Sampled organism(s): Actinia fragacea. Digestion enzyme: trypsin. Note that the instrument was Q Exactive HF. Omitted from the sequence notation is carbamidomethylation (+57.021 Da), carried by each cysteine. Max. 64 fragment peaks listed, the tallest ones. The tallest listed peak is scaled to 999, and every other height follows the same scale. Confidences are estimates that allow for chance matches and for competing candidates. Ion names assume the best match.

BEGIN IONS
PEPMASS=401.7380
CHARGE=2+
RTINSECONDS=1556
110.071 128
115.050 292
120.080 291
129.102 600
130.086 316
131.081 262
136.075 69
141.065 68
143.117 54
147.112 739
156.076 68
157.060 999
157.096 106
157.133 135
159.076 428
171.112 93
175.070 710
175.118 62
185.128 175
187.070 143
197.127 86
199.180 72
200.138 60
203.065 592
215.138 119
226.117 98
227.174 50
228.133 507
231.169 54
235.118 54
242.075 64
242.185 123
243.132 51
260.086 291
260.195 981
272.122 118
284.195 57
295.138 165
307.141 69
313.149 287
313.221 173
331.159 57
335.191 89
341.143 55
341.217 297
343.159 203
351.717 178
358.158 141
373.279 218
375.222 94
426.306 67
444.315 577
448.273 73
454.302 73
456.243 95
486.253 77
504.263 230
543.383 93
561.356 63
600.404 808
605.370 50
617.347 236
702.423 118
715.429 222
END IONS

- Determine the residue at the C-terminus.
  K (lysine).

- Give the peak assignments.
  y1 (147.112); y2 (260.195); y3 (373.279); y4 (444.315); y5 (543.383); y6 (600.404); y7 (715.429); b2 (203.065); b3 (260.086); y1-H2O (129.102); y1-NH3 (130.086); y2-H2O (242.185); y4-H2O (426.306); b3-H2O (242.075); b4-H2O (341.143); a2 (175.070); VA-CO internal (143.117); GV internal (157.096); AI-CO internal (157.133); VA internal (171.112); AI internal (185.128); IL-CO internal (199.180); IL internal (227.174); GVA internal (228.133); DGV internal (272.122); VAI internal (284.195); GVAI internal (341.217); DGVA internal (343.159)

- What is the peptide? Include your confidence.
  SDGVAILK
Assignment confidence: 99%
Alternative assignments: none

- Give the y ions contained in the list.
  y1, y2, y3, y4, y5, y6 and y7.

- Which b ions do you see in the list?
  b2 and b3.

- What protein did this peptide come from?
  60 kDa heat shock protein, mitochondrial-like (LOC116296731, A0A6P8HZE9, Actinia tenebrosa), residues 407 to 414.